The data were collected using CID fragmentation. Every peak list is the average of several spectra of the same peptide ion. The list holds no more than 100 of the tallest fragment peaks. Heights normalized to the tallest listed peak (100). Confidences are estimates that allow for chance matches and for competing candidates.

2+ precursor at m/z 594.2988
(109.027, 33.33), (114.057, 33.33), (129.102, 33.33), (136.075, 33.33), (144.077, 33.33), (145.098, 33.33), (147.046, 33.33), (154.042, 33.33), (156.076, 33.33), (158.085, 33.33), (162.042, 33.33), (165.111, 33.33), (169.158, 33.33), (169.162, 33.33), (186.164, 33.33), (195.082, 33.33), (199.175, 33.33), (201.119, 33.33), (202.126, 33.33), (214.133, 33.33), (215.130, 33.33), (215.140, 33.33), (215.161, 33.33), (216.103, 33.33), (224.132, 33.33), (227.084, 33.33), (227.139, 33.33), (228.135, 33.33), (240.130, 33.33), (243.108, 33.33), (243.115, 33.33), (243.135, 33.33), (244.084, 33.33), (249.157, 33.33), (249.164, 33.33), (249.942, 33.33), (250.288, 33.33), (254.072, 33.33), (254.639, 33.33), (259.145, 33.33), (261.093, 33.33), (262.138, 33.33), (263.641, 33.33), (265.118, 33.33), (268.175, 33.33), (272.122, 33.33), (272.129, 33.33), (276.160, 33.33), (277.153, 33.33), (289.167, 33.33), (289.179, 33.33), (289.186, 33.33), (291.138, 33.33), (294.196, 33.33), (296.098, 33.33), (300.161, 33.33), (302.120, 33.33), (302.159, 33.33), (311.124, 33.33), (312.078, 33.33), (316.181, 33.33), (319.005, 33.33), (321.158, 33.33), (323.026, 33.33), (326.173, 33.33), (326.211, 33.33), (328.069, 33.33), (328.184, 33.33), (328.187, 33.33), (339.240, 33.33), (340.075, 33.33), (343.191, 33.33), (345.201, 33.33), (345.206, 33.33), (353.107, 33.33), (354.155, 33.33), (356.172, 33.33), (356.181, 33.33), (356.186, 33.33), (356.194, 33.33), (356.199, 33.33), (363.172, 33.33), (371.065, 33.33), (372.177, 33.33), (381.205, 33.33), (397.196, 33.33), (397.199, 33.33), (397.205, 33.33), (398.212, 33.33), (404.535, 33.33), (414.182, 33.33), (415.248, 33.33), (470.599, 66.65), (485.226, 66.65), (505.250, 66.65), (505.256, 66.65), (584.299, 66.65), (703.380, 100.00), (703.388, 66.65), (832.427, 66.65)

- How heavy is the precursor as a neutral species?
  Take the m/z, subtract 1.00728, multiply what remains by 2, and you get 1186.583 Da.

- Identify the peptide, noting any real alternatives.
  1. [+42.0106]-AEIEVVSEGGR (near certain)

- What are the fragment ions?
  703.380 -> y7, 485.226 -> b4, 505.250 -> y5, 584.299 -> b5, 832.427 -> y8, 114.057 -> b1, 214.133 -> y2-H2O, 243.108 -> b2, 272.129 -> y3-NH3, 289.167 -> y3, 328.187 -> a3, 343.191 -> y7-H2O²⁺, 356.181 -> b3

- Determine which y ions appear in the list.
  y3, y5, y7 and y8.

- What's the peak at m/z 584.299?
  m/z 584.299, ion b5, the first 5 residues (AEIEV), charge 1+.